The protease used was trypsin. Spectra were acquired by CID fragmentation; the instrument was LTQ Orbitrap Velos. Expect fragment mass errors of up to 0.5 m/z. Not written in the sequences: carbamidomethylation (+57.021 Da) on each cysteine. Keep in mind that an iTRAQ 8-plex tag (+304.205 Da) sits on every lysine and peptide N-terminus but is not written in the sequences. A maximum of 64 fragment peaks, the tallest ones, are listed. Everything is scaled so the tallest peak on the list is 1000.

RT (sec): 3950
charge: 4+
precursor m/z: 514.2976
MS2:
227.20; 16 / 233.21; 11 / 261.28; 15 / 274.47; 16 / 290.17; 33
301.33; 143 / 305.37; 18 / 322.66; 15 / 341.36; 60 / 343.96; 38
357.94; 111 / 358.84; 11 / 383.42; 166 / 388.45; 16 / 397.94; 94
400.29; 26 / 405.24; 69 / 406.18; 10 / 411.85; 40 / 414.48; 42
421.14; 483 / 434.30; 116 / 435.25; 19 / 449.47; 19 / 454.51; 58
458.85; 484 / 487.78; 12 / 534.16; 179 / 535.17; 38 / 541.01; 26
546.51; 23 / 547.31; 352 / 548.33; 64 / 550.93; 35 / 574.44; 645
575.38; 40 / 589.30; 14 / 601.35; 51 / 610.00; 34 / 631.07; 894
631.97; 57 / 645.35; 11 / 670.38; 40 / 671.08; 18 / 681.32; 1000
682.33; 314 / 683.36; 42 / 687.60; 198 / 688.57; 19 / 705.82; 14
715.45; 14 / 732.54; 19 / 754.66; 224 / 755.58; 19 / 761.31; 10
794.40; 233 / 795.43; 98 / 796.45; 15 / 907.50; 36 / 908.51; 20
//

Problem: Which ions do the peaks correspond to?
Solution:
681.32	y5
631.07	b6++
574.44	b5++
547.31	b2
682.33	y5 isotope
794.40	y6
754.66	y10++
687.60	b7++
534.16	y4
434.30	b1
795.43	y6 isotope
397.94	y6++
405.24	y3
548.33	b2 isotope
341.36	y5++
454.51	y7++
670.38	y8++
535.17	y4 isotope
907.50	y7
290.17	y2
908.51	y7 isotope
435.25	b1 isotope
406.18	y3 isotope

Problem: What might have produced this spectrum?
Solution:
1. EIPAKIIFEDDR, 0.99